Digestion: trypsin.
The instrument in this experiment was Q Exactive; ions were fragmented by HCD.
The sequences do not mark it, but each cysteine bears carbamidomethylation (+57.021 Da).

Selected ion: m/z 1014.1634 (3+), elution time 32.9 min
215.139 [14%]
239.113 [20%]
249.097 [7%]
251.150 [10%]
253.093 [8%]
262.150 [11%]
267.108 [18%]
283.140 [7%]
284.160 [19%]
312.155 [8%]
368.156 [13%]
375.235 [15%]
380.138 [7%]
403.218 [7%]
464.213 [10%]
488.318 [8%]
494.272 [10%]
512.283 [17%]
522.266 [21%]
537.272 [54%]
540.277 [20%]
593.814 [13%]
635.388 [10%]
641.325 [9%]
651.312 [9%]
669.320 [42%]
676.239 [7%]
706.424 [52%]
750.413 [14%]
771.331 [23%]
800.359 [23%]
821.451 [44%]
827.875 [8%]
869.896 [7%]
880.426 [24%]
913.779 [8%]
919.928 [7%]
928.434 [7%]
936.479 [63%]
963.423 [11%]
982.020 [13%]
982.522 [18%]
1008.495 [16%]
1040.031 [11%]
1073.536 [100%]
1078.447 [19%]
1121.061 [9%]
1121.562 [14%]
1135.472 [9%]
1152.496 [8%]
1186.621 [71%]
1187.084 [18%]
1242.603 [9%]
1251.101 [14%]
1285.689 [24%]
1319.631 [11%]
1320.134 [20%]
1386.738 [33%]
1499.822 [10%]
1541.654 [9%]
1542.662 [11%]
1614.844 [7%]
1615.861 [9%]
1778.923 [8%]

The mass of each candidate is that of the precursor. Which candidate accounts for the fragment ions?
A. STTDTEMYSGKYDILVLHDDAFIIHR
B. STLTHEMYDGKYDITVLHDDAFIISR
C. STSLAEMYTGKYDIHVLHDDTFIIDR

The answer is B, STLTHEMYDGKYDITVLHDDAFIISR. Totals of matched b and y ions: 0 for A, 30 for B and 2 for C.

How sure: secure, 99%
Ions assigned:
215.14: internal-TL
239.11: internal-TH
249.10: internal-HE-18
251.15: internal-LH
253.09: internal-HD
262.15: y2
267.11: internal-HE
284.16: b3-18
368.16: internal-THE
375.24: y3
403.22: b4
464.21: internal-YDGK
488.32: y4
512.28: a5
522.27: b5-18
537.27: y9(2+)
540.28: b5
593.81: y10(2+)
635.39: y5
641.33: a6
651.31: b6-18
669.32: b6
706.42: y6
750.41: y13(2+)
771.33: b13(2+)
800.36: b7
821.45: y7
827.88: b14(2+)
913.78: y23(3+)
936.48: y8
963.42: b8
982.02: y17(2+)
982.52: y17(2+) isotope
1008.50: prec-17(3+)
1073.54: y9
1078.45: b9
1121.06: y19(2+)
1121.56: y19(2+) isotope
1135.47: b10
1186.62: y10
1251.10: y21(2+)
1285.69: y11
1319.63: y22(2+)
1320.13: y22(2+) isotope
1386.74: y12
1499.82: y13
1541.65: b13
1542.66: b13 isotope
1614.84: y14
1615.86: y14 isotope